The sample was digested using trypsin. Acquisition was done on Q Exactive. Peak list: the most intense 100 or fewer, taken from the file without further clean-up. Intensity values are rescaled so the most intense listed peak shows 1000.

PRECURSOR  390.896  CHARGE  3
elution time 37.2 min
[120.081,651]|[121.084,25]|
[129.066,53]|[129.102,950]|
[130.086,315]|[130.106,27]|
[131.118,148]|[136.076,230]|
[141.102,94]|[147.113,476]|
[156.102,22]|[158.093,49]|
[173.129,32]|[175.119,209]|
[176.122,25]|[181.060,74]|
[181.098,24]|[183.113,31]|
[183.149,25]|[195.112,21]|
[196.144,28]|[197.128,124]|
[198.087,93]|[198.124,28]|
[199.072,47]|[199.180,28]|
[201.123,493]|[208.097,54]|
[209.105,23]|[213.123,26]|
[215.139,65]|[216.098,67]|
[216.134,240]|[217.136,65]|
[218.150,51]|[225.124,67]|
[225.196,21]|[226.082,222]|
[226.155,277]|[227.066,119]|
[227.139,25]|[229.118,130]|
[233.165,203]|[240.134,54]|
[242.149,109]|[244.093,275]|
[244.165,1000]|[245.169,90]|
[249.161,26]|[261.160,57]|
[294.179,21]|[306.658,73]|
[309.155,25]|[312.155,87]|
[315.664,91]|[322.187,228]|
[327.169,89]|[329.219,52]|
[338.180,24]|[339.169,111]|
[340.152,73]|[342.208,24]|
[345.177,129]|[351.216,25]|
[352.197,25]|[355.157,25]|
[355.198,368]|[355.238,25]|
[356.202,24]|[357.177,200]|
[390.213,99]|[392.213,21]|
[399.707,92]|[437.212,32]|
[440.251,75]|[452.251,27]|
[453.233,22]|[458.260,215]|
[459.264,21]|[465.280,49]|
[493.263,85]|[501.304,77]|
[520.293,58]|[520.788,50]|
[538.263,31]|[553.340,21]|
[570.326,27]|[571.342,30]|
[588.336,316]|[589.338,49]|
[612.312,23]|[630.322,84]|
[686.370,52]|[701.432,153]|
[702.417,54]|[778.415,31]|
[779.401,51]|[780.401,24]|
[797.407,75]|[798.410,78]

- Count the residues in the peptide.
  Number of residues: 10.

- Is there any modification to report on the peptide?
  No modifications to list.

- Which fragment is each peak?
  - 147.113: y(1)
- 244.165: y(2)
- 501.304: y(4)
- 588.336: y(5)
- 351.216: y(6)(2+)
- 242.149: b(2)
- 357.177: b(3)
- 129.102: y(1)-H2O
- 130.086: y(1)-NH3
- 226.155: y(2)-H2O
- 227.139: y(2)-NH3
- 355.198: y(3)-H2O
- 570.326: y(5)-H2O
- 342.208: y(6)-H2O(2+)
- 520.293: y(9)-H2O(2+)
- 225.124: b(2)-NH3
- 339.169: b(3)-H2O
- 340.152: b(3)-NH3
- 452.251: b(4)-H2O
- 453.233: b(4)-NH3
- 327.169: SKE-H2O internal
- 329.219: LSK internal
- 345.177: SKE internal
- 458.260: LSKE internal
- 130.106: y(1)-H2O+i
- 245.169: y(2)+i
- 356.202: y(3)-H2O+i
- 459.264: LSKE internal+i
- 589.338: y(5)+i

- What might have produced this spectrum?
  * IQDILSKEPK (99%)

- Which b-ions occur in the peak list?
  b2 and b3.

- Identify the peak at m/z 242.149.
  Peak m/z 242.149 -> b(2): the first 2 residues (IQ), charge 1+.

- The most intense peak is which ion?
  At m/z 244.165: y(2), corresponding to the last 2 residues (PK), charge 1+.

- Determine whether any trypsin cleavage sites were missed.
  The peptide has 1, after K7.